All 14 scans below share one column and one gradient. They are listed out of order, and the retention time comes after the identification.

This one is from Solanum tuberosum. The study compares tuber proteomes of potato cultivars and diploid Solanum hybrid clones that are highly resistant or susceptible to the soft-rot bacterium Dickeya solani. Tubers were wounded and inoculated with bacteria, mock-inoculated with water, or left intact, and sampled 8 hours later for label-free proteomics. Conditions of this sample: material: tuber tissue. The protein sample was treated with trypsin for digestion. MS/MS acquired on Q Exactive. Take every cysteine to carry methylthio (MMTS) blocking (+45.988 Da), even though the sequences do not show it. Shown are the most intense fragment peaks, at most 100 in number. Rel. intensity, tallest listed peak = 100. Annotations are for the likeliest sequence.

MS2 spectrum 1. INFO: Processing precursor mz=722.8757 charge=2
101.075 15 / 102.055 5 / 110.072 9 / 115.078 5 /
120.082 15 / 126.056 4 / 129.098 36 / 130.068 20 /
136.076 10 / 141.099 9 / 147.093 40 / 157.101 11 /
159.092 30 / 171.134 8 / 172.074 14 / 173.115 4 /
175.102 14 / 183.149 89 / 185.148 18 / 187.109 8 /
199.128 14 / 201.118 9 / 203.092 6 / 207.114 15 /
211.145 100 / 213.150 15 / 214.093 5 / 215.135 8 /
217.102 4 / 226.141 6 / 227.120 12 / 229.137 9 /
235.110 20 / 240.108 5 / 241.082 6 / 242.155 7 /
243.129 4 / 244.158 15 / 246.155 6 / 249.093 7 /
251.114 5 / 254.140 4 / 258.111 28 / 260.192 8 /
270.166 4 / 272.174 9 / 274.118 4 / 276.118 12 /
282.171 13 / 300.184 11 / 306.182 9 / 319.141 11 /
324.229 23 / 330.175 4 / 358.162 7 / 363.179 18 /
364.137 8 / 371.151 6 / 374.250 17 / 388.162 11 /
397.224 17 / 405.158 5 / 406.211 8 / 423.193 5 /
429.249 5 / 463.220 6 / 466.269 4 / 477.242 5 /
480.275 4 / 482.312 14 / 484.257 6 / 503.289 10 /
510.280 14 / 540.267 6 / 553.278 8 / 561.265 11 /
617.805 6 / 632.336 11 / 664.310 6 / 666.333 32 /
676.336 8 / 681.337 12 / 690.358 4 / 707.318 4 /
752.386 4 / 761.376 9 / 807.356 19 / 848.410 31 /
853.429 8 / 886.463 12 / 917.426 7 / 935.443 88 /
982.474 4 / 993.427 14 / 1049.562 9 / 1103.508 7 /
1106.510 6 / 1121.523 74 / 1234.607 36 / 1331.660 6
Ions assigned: y3 +ARK 374.250, y4 +E 503.289, y5 +E 632.336, y6 +E 761.376, y7 +S 848.410, y8 +S 935.443, y9 +W 1121.523, y9++ 561.265, y10 +L 1234.607, y10++ 617.805, y11 +P 1331.660, y11++ 666.333, b2 +LP 211.145, b3 +L 324.229, y8-H2O 917.426, y9-H2O 1103.508, a2 183.149, int. WS 274.118, int. PLW 397.224, int. PLWS 484.257, Imm-E 102.055, Imm-W 159.092
Hits:
- LPLWSSEEEARK 0.99
RT (min): 55.0

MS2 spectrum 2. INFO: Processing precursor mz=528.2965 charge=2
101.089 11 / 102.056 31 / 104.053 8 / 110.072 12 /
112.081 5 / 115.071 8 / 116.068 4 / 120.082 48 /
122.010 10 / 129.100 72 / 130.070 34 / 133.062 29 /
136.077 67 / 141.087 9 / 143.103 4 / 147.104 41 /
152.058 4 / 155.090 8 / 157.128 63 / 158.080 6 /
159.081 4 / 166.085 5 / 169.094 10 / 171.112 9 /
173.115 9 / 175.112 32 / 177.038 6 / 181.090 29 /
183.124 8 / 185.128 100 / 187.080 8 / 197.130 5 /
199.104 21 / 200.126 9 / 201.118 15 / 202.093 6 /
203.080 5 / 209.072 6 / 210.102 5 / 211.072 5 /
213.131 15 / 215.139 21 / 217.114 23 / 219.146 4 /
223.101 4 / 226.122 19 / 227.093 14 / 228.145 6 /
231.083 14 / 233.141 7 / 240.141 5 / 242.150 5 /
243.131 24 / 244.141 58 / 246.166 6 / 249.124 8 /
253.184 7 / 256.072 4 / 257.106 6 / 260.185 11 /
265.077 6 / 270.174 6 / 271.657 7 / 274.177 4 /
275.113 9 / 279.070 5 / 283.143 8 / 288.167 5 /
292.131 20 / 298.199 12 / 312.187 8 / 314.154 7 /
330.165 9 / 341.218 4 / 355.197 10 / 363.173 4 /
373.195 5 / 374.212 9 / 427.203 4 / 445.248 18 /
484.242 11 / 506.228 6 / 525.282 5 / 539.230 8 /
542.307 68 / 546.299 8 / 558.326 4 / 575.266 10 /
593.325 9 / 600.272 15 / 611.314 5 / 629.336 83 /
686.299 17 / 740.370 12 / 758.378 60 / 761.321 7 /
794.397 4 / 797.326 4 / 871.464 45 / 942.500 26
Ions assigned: y4 374.212, y5 +A 445.248, y6 +P 542.307, y6++ 271.657, y7 +S 629.336, y8 +E 758.378, y9 +L 871.464, y10 +A 942.500, b2 +IA 185.128, y2-H2O 228.145, y6-NH3 525.282, y8-H2O 740.370, b6-H2O 593.325, int. LES 330.165, Imm-E 102.056
Hits:
- IALESPAGAAR 0.99
RT (min): 44.6

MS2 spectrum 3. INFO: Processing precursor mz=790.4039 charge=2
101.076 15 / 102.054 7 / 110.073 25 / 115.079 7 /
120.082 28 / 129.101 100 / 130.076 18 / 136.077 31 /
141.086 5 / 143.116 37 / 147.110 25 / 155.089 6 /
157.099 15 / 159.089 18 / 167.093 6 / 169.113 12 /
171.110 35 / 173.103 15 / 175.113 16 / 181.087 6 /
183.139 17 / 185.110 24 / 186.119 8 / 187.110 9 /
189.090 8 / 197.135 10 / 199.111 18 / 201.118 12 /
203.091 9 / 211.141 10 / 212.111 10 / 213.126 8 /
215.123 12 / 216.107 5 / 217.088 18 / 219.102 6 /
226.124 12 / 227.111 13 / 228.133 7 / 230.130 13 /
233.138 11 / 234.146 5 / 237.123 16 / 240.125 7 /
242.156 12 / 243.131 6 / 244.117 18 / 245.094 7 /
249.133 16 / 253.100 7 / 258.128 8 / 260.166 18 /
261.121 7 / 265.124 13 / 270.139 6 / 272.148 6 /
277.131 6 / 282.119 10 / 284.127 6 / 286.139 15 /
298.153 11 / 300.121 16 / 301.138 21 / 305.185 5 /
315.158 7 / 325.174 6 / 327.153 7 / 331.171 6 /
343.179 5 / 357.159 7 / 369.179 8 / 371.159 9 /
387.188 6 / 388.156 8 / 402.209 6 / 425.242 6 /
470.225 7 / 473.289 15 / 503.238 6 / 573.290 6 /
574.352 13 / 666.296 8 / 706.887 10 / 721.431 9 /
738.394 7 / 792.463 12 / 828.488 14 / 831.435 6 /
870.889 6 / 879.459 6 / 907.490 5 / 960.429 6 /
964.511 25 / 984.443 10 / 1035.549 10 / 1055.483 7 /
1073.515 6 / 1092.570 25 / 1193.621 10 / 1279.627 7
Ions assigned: y6 574.352, y7 +F 721.431, y8 +A 792.463, y9 +D 907.490, y10 +G 964.511, y11 +A 1035.549, y12 +G 1092.570, y13 +T 1193.621, b2 +AV 171.110, b3 +D 286.139, b4 +T 387.188, y1-H2O 129.101, b4-H2O 369.179, b5-H2O 470.225, a2 143.116, Imm-F 120.082
Hits:
- AVDTTGAGDAFTGGVLK 0.99
RT (min): 72.2

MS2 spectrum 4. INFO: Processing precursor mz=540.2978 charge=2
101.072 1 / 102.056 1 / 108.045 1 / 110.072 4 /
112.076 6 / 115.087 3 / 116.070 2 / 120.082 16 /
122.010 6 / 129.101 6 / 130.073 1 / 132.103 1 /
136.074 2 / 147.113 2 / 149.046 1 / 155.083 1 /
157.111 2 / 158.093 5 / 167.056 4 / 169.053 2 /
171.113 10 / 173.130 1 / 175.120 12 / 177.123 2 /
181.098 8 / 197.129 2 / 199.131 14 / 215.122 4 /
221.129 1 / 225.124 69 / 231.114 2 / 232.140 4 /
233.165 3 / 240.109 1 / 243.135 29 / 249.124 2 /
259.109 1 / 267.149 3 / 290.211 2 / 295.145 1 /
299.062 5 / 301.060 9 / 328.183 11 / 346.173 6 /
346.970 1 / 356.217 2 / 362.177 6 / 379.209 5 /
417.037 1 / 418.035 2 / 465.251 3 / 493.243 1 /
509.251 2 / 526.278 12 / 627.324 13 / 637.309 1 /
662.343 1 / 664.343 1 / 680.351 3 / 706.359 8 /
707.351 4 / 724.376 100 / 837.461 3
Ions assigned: y1 +R 175.120, y2 +G 232.140, y3 +F 379.209, y4 +F 526.278, y5 +T 627.324, y6 +P 724.376, y7 +I 837.461, b2 +[+42.0106]-SL 243.135, b3 +I 356.217, y1-NH3 158.093, y4-NH3 509.251, y6-NH3 707.351, b2-H2O 225.124, a1 102.056, int. TF-CO 221.129, int. TF-H2O 231.114, int. TF 249.124, int. FF-CO 267.149, int. FF 295.145, int. PTF 346.173, int. PTFF 493.243, Imm-F 120.082
Hits:
- [+42.0106]-SLIPTFFGR 0.99
RT (min): 135.1

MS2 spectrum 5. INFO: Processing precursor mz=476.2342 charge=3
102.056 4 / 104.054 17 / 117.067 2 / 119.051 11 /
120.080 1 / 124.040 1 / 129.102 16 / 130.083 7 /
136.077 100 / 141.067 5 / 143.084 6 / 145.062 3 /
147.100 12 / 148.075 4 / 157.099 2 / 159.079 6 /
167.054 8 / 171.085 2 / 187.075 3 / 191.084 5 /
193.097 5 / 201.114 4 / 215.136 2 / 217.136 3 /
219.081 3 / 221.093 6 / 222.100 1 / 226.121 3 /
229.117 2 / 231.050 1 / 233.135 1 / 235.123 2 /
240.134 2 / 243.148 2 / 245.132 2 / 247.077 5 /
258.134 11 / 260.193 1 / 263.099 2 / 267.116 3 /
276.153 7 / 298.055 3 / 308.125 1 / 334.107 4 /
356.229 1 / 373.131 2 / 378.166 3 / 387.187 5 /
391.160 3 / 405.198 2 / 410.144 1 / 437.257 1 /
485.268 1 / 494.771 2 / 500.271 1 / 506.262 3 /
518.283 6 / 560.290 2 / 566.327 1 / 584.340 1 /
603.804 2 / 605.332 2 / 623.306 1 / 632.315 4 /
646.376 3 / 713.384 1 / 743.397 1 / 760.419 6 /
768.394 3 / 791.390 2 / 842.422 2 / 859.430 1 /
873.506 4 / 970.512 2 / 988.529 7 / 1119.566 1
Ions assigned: y2 +EK 276.153, y3 +E 405.198, y4 +L 518.283, y5 +K 646.376, y6 +N 760.419, y7 +L 873.506, y7++ 437.257, y8 +D 988.529, y8++ 494.771, y9 +M 1119.566, y9++ 560.290, y10++ +S 603.804, y11++ +G 632.315, b2 +YG 221.093, b3 +S 308.125, y1-H2O 129.102, y3-H2O 387.187, y4-H2O 500.271, y6-NH3 743.397, y8-H2O 970.512, y11-H2O++ 623.306, a2 193.097, int. GS-CO 117.067, int. GS 145.062, int. SM-CO 191.084, int. SM 219.081, int. DL 229.117, int. SMD 334.107, int. LNK 356.229, Imm-E 102.056, Imm-M 104.054, Imm-Y 136.077
Hits:
- YGSMDLNKLEEK 0.99
RT (min): 52.8

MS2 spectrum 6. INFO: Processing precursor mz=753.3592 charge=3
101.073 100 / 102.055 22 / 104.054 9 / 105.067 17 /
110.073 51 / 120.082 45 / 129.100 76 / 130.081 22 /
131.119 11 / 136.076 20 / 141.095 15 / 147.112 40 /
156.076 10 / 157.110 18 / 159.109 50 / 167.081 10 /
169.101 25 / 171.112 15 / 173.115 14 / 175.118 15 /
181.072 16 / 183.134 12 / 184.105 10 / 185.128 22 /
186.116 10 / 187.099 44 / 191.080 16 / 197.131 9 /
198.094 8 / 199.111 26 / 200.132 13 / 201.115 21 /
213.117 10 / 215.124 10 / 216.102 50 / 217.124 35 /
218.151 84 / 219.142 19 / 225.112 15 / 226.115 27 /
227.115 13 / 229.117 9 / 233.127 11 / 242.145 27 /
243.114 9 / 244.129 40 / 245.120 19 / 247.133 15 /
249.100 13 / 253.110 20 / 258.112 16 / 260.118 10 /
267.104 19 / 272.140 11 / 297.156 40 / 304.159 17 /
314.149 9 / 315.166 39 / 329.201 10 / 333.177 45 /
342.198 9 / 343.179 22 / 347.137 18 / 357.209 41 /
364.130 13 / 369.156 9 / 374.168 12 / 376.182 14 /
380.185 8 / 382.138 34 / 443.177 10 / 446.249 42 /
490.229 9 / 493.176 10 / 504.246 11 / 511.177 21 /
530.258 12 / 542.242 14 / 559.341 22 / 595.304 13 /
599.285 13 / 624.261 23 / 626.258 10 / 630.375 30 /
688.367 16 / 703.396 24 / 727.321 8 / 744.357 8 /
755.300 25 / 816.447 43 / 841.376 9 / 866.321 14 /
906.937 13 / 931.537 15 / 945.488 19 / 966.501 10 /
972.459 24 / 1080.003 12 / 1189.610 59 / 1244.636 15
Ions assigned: y1 +K 147.112, y2 +A 218.151, y3 +D 333.177, y5 +LL 559.341, y8 +GEA 816.447, y9 +E 945.488, y11 +PF 1189.610, y11++ 595.304, y16++ 906.937, y17++ +M 972.459, y19++ +SQ 1080.003, b3 +VSQ 315.166, b3-H2O 297.156, int. SQM 347.137, int. EDH 382.138, int. EDHE 511.177, Imm-E 102.055, Imm-M 104.054, Imm-H 110.073, Imm-F 120.082
Hits:
- VSQMIEDHEPFEGEALLDAK 0.99
RT (min): 85.6

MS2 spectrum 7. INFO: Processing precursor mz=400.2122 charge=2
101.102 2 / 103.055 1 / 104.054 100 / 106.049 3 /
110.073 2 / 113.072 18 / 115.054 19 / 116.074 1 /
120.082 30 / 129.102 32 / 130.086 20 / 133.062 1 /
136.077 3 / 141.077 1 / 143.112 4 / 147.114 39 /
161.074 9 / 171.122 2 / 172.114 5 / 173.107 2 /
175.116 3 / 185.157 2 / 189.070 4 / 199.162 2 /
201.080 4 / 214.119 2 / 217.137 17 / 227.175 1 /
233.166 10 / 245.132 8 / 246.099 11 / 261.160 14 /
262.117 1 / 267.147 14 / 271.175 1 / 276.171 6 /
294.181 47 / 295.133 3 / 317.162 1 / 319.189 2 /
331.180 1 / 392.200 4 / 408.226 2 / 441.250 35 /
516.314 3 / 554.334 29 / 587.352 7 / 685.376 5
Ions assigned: y1 +K 147.114, y2 +F 294.181, y3 +F 441.250, y4 +I 554.334, y5 +M 685.376, y1-H2O 129.102, y1-NH3 130.086, y2-H2O 276.171, int. GM-CO 161.074, int. GM 189.070, int. MI-CO 217.137, int. IF-CO 233.166, int. MI 245.132, int. IF 261.160, int. MIF 392.200, int. IFF 408.226, Imm-M 104.054, Imm-F 120.082
Hits:
- GGMIFFK 0.98
RT (min): 80.5

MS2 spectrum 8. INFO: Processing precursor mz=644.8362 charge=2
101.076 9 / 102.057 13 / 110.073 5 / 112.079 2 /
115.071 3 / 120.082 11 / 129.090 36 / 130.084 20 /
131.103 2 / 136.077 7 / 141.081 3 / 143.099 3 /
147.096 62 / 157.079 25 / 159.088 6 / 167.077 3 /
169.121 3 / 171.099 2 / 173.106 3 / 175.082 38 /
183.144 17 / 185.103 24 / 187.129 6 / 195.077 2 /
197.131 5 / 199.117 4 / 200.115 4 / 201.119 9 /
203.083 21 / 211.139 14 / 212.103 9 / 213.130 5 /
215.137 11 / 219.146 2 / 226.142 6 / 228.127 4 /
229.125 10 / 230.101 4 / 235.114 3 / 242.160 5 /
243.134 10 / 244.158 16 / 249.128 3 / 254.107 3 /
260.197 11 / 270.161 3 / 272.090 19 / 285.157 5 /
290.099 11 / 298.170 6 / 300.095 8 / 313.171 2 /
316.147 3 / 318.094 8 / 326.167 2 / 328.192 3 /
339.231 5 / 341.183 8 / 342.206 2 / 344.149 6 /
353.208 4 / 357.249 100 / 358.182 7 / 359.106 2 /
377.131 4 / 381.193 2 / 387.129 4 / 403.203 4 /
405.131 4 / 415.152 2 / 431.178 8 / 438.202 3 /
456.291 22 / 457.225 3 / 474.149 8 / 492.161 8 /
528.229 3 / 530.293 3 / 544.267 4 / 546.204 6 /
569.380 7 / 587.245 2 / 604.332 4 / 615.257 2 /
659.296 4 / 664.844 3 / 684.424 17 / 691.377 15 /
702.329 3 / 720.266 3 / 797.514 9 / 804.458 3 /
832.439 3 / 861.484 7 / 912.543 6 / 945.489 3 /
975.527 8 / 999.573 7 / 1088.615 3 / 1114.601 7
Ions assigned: y2 +LK 260.197, y3 +P 357.249, y6 +DIV 684.424, y7 +I 797.514, y8 +D 912.543, y9 +S 999.573, y10 +D 1114.601, b3 +SSD 290.099, b4 +S 377.131, b5 +D 492.161, b7 +ID 720.266, b3-H2O 272.090, b5-H2O 474.149, int. DSD 318.094, int. DSDI 431.178
Hits:
- SSDSDIDIVPLK 0.99
RT (min): 73.7

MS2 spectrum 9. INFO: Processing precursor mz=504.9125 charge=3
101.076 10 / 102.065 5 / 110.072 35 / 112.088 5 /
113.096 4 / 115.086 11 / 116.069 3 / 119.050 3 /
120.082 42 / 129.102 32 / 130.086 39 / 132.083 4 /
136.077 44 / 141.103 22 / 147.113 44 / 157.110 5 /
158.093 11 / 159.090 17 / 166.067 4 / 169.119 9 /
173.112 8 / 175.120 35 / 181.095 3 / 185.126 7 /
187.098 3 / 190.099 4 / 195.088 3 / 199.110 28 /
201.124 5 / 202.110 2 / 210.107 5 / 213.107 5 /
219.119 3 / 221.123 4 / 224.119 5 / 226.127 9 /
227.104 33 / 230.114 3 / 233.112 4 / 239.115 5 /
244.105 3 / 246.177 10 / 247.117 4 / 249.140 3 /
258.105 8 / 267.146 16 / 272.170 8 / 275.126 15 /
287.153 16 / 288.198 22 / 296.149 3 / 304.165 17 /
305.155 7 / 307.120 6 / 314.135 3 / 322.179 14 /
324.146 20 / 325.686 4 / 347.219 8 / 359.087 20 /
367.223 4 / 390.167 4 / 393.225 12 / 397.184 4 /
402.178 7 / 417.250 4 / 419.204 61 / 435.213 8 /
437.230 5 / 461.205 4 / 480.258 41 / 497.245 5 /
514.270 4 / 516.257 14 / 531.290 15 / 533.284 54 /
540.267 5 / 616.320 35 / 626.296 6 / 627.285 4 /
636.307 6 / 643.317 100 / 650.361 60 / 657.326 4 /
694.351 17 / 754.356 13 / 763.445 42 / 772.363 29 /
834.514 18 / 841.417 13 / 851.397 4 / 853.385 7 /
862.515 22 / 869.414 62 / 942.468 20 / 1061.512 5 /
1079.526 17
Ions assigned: y1 +R 175.120, y3 +AF 393.225, y4 +S 480.258, y5 +Y 643.317, y6 +E 772.363, y7 +P 869.414, y7++ 435.213, b3 +FRD 419.204, b3++ 210.107, b4 +P 516.257, y1-H2O 157.110, y1-NH3 158.093, y6-H2O 754.356, y7-H2O 851.397, b2-NH3 287.153, b3-NH3 402.178, b5-NH3 627.285, b7-NH3 853.385, int. PEY 390.167, int. RDPQ 497.245, Imm-R-NH3 112.088, Imm-F 120.082, Imm-Y 136.077
Hits:
- FRDPQPEYSAFR 0.99
RT (min): 51.1

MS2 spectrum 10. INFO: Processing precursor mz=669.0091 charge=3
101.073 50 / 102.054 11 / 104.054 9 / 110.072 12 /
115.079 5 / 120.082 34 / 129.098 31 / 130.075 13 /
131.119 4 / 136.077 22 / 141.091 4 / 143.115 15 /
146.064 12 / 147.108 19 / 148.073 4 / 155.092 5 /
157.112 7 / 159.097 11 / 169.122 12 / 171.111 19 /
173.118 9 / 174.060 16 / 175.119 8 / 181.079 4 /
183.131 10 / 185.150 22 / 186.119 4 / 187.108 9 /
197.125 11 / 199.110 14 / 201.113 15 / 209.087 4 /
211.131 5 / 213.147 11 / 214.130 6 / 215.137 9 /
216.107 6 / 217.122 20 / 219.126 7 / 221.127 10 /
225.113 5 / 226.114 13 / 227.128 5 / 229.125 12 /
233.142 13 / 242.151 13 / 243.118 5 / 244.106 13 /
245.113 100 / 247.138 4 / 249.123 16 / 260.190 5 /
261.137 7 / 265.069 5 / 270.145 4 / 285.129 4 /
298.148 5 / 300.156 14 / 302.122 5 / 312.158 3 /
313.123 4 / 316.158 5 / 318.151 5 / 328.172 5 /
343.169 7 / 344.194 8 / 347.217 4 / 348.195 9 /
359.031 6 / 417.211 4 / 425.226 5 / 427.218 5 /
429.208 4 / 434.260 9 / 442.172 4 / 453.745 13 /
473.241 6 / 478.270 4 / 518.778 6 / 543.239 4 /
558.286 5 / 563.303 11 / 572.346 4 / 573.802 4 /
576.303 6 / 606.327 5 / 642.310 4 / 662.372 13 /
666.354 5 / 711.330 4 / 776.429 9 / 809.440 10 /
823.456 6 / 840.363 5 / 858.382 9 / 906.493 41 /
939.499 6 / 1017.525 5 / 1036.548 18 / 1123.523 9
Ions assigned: y4 434.260, y5 +E 563.303, y6 +V 662.372, y7 +F 809.440, y8 +P 906.493, y8++ 453.745, b2 +VA 171.111, b3 +E 300.156, b6 +VNE 642.310, b8 +SE 858.382, y9-NH3 1017.525, b7-H2O 711.330, a2 143.115, int. PFV 344.194, int. PFVE 473.241, Imm-E 102.054, Imm-F 120.082
Hits:
- VAEVNESELQPFVESLSK 0.99
RT (min): 105.5

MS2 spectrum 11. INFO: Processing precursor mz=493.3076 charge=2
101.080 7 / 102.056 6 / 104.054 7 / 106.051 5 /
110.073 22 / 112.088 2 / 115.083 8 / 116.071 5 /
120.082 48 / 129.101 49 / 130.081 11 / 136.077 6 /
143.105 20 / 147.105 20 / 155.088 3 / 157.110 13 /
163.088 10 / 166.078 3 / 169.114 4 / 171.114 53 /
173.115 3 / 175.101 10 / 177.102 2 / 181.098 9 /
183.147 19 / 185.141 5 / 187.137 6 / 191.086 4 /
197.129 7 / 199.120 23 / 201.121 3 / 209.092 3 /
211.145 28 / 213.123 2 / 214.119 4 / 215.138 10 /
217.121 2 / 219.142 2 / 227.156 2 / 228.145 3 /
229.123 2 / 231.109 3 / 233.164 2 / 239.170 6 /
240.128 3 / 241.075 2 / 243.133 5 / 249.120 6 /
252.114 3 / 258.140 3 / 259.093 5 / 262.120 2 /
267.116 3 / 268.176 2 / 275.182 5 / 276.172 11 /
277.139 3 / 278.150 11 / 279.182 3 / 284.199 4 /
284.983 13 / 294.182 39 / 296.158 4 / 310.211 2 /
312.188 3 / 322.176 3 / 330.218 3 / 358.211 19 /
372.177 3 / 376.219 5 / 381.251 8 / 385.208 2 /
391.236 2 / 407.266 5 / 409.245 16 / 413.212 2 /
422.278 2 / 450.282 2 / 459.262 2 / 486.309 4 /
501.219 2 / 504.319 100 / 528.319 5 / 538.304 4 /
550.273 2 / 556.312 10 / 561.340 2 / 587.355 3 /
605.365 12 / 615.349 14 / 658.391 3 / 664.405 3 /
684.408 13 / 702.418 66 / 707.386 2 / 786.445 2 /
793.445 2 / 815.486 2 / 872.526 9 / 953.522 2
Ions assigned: y2 +FK 294.182, y3 +L 407.266, y4 +P 504.319, y5 +T 605.365, y6 +P 702.418, y8 +GI 872.526, b2 +IG 171.114, b3 +I 284.199, b4 +P 381.251, y1-H2O 129.101, y2-H2O 276.172, y4-H2O 486.309, y5-H2O 587.355, y6-H2O 684.408, b6-H2O 561.340, int. PTP-H2O 278.150, int. PTP 296.158, int. PLF 358.211, int. IPTP 409.245, int. TPLF 459.262, int. PTPLF 556.312, Imm-F 120.082
Hits:
- IGIPTPLFK 0.99
RT (min): 94.2

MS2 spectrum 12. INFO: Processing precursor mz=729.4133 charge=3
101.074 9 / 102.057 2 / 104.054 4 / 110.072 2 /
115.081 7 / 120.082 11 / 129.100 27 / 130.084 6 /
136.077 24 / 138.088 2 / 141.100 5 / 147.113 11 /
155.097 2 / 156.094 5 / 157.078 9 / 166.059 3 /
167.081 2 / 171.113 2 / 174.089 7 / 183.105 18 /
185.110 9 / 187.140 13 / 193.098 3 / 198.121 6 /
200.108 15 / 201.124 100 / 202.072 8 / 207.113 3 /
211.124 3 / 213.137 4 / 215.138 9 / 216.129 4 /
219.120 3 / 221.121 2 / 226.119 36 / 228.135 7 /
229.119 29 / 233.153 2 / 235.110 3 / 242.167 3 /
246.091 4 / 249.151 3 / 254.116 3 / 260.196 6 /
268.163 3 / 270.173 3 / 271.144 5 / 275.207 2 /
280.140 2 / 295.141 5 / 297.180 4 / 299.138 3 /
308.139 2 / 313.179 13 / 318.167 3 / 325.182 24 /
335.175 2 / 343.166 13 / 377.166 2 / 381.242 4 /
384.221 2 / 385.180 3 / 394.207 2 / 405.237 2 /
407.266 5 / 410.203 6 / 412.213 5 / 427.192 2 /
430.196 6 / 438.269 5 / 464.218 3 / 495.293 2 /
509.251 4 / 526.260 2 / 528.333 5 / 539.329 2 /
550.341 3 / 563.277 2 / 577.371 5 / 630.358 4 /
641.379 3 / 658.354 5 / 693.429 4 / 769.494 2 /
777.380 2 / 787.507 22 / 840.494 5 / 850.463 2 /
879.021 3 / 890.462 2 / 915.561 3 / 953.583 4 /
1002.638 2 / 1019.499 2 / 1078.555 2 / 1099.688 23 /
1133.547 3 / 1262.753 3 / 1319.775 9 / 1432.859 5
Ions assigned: y1 +K 147.113, y2 +I 260.196, y3 +F 407.266, y5 +GL 577.371, y7 +PI 787.507, y9 +SK 1002.638, y10 +P 1099.688, y11 +Y 1262.753, y12 +G 1319.775, y13 +L 1432.859, y16++ +PQV 879.021, b2 +DL 229.119, b3 +N 343.166, b4 +S 430.196, a2 201.124, int. LG 171.113, int. PQ 226.119, int. LN 228.135, int. NSP 299.138, int. NSPQ 427.192, int. PQVL 438.269, int. PQVLG 495.293, int. PQVLGY 658.354, Imm-F 120.082, Imm-Y 136.077
Hits:
- DLNSPQVLGYPSKPIGLFIK 0.99
RT (min): 108.4

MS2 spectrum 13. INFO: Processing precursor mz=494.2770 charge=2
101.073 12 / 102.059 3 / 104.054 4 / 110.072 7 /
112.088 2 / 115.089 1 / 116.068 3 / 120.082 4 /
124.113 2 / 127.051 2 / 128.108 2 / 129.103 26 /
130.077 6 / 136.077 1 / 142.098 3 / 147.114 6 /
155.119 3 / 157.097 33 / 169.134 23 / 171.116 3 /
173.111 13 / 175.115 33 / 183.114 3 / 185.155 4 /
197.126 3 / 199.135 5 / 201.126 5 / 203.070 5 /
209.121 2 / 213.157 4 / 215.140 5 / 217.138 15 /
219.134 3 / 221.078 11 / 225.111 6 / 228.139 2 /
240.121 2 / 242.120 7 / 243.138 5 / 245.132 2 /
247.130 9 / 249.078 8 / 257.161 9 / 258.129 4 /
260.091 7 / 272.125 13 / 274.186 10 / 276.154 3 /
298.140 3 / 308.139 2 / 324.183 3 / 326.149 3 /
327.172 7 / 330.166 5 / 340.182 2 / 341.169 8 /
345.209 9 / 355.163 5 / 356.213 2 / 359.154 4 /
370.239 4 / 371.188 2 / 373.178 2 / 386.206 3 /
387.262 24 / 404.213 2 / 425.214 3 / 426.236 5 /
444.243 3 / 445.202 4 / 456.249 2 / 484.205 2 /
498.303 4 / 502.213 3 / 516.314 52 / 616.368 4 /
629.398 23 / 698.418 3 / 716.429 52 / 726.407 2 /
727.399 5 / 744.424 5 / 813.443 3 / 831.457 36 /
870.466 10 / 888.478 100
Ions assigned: y2 +VR 274.186, y4 +EI 516.314, y5 +I 629.398, y6 +S 716.429, y7 +D 831.457, y8 +G 888.478, b2 +VG 157.097, b3 +D 272.125, b4 +S 359.154, b8 813.443, y2-NH3 257.161, y3-NH3 370.239, y4-H2O 498.303, y6-H2O 698.418, y8-H2O 870.466, a2 129.103, int. SIE 330.166, Imm-R-NH3 112.088
Hits:
- VGDSIEIVR 0.99
RT (min): 50.8

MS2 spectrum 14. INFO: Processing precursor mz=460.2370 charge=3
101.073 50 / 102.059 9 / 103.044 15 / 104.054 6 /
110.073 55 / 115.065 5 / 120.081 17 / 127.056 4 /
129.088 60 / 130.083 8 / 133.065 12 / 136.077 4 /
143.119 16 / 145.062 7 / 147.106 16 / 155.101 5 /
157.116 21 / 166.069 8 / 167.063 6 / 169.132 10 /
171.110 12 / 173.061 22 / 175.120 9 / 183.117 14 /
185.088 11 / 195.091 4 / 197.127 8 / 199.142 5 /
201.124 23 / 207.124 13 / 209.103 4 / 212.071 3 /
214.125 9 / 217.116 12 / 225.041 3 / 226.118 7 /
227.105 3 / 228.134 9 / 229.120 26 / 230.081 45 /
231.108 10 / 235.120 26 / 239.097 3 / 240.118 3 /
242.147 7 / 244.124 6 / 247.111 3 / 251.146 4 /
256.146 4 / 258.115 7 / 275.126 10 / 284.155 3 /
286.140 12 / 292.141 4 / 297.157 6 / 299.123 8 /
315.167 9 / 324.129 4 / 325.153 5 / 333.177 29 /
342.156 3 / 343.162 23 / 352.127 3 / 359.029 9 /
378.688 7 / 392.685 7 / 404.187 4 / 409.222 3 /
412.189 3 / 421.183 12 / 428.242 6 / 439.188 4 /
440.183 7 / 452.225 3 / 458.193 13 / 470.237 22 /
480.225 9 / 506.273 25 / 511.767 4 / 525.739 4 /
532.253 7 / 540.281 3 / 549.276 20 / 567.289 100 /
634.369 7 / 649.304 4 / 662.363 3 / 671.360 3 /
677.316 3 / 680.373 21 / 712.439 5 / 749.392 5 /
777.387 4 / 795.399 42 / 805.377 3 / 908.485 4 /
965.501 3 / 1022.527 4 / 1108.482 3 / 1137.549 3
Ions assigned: y3 +GEK 333.177, y4 +H 470.237, y5 +P 567.289, y6 +I 680.373, y7 +D 795.399, y8 +L 908.485, y9 +G 965.501, y10 +G 1022.527, y10++ 511.767, y11 +D 1137.549, b3 +GAL 242.147, y3-H2O 315.167, y4-H2O 452.225, y4-NH3++ 227.105, y5-H2O 549.276, y6-H2O 662.363, y7-H2O 777.387, a2 101.073, int. GGL 228.134, int. LDG 286.140, int. PHG 292.141, int. HGE 324.129, int. LDGG 343.162, int. PHGE 421.183, Imm-H 110.073
Hits:
- GALDGGLDIPHGEK 0.99
RT (min): 58.4